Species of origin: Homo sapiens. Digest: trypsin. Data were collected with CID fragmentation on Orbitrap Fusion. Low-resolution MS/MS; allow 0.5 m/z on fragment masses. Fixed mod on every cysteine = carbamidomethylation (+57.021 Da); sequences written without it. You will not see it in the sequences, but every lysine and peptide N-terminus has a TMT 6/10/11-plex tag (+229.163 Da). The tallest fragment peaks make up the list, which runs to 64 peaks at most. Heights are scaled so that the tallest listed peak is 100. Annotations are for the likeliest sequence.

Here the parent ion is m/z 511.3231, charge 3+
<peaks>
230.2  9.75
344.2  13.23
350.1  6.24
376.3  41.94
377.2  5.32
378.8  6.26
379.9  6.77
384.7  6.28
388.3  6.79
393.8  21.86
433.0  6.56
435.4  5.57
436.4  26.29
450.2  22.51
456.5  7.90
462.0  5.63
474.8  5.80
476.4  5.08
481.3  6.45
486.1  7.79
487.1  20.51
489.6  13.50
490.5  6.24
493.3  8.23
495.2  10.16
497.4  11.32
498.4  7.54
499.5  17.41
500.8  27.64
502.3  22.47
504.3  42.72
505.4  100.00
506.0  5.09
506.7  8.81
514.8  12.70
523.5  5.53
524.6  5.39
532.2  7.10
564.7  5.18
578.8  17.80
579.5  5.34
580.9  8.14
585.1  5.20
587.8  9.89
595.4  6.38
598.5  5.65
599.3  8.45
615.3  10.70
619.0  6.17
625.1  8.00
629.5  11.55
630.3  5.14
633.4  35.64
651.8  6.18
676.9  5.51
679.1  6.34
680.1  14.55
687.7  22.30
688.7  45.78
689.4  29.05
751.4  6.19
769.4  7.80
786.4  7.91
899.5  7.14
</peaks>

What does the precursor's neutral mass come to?
M = (m/z − 1.00728) × 3 = 1530.947 Da.

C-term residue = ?
Lysine [K].

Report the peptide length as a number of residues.
Length: 9 residues.

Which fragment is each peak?
m/z 376.3: y1+
m/z 504.3: y2+
m/z 633.4: y3+
m/z 499.5: b2+
m/z 786.4: b5+
m/z 393.8: b5++
m/z 899.5: b6+
m/z 450.2: b6++
m/z 514.8: b7++
m/z 578.8: b8++
m/z 615.3: y3-H2O+
m/z 481.3: b2-H2O+
m/z 595.4: b3-NH3+
m/z 505.4: prec-H2O+++
m/z 377.2: y1+ isotope

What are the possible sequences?
RIISSIEQK
Est. probability: 0.99
Also possible: -

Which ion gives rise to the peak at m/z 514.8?
The m/z 514.8 peak is b7++, meaning the first 7 residues (RIISSIE), charge 2+.